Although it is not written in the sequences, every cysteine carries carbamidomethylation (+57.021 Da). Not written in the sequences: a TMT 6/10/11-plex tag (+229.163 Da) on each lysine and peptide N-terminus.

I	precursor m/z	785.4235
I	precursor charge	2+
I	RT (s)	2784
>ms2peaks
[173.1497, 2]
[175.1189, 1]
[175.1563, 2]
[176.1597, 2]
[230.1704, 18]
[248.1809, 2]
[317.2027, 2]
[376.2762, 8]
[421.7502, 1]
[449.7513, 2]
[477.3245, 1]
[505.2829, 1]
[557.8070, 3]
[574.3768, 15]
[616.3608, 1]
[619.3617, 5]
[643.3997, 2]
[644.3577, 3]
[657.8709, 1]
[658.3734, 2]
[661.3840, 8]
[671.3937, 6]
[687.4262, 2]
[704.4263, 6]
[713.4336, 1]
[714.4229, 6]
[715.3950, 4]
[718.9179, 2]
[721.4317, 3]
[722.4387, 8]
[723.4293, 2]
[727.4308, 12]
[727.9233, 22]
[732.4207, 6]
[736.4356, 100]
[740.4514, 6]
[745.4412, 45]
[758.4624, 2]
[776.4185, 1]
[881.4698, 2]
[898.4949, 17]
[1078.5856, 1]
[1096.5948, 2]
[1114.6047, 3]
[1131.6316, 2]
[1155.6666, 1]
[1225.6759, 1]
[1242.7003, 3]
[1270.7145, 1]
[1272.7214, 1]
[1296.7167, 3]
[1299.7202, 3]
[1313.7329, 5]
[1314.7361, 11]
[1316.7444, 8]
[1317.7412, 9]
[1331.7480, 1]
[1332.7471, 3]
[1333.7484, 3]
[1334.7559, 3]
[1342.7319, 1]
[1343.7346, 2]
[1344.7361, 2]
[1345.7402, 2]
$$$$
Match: SSTRAPS[+79.9663]PTK (99%)
Modifications: phosphorylation on S7 | Formula: C58[13C]8H115N16[15N]2O23P | Calculated monoisotopic mass: 1568.8329 Da | Mass error: -0.3 ppm | Intensity explained: 50% | Bonds covered: 7 of 9 | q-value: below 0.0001 | Residues the ladder does not order: S2-T3, P6-S7
Explained peaks: 230.1704 whole tag; 317.2027 b1; 376.2762 y1; 449.7513 b7-H3PO4²⁺; 477.3245 y2; 505.2829 b3; 574.3768 y3; 643.3997 y4-H3PO4; 644.3577 b4-NH3; 661.3840 b4; 704.4263 a5; 715.3950 b5-NH3; 732.4207 b5; 736.4356 p-H3PO4²⁺; 740.4514 y5-H3PO4; 776.4185 p-H2O²⁺; 898.4949 b7-H3PO4; 1096.5948 b9-H3PO4; 1155.6666 y9-H3PO4

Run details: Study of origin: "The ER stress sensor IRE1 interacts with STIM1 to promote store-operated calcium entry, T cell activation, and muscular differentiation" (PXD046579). The biological source of the sample is Mus musculus. Phosphoproteomic comparison of IRE1 knockout mouse embryonic fibroblasts with knockout cells re-expressing HA-tagged IRE1, grown in 25 mM glucose medium. Biological replicates of both genotypes were TMT-labelled, pooled and analysed in a single multiplexed run after phosphopeptide enrichment. The sample: strain: mouse embryonic fibroblasts; material: cells; medium: 25 mM glucose medium; extract: Fe-NTA phosphopeptide enrichment; mixed genotypes: IRE1 knockout and IRE1 knockout with IRE1-HA re-expression. Protein cleavage by trypsin. The spectra come from Orbitrap Fusion Lumos, and fragmentation was by HCD.